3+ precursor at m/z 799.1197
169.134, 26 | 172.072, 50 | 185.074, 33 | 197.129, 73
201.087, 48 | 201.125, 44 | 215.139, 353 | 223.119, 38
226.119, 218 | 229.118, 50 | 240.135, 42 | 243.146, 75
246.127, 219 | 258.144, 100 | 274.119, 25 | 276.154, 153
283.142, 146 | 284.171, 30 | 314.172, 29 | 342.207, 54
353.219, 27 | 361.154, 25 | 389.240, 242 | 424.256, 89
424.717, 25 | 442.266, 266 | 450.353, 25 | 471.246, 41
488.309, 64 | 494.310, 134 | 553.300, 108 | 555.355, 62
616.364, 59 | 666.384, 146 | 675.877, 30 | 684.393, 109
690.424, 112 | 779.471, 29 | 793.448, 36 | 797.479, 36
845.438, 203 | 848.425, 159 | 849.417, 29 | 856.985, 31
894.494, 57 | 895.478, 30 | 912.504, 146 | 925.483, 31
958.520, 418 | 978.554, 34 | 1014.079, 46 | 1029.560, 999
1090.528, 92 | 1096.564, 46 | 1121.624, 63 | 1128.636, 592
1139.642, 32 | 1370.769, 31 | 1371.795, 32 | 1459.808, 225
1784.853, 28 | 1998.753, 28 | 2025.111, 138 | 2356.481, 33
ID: ELKAEIIDINKVALDNGAVLEK
Confidence: 0.99
Runners-up: n/a
Modified residues: none
Molecular formula: C106H183N27O35
Calculated monoisotopic mass: 2394.3370 Da
Precursor mass error: +0.1 ppm
Intensity explained: 70%
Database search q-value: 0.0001
Protein: Putative adenylate kinase (NVIE_022570, A0A060HIW5)
Residues: 26-47
Precursor neutral mass: 2394.337 Da
Stretches of unproven order: E1-K3, E5-I6, D15-N16, G17-A18, E21-K22
Interpreted peaks: y10 (1029.560); y11 (1128.636); y9 (958.520); a2 (215.139); b4 (442.266); y3 (389.240); y8 (845.438); y2 (276.154); b6-H2O (666.384); b8 (912.504); y19 (2025.111); b6 (684.393); b5-H2O (553.300); y2-H2O (258.144); b4-H2O (424.256); int(NK) (243.146); y4 (488.309); b10-H2O (1121.624); y6 (616.364); b8-H2O (894.494); int(ID) (229.118); int(NG) (172.072); int(AE) (201.087); int(ID-CO) (201.125); y9-NH3(2+) (471.246); precursor-NH3(3+) (793.448); b7 (797.479); b10 (1139.642); y13 (1370.769); b8-NH3 (895.478); b7-H2O (779.471); int(AEI) (314.172); b3-H2O (353.219)

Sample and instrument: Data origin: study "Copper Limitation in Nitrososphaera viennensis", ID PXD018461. Organism(s): Nitrososphaera viennensis EN76. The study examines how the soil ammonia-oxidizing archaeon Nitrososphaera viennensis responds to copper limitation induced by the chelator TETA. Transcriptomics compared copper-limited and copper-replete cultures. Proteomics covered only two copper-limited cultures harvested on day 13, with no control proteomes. Recorded for this sample: strain: EN76; material: cells; treatment: copper limitation (TETA chelator); time: 13 days; extract: TRIzol protein extract. The peptides result from digestion with trypsin. The mass spectrometer was Q Exactive Plus. Fragments with a clear isotope pattern were recalculated as singly charged ions.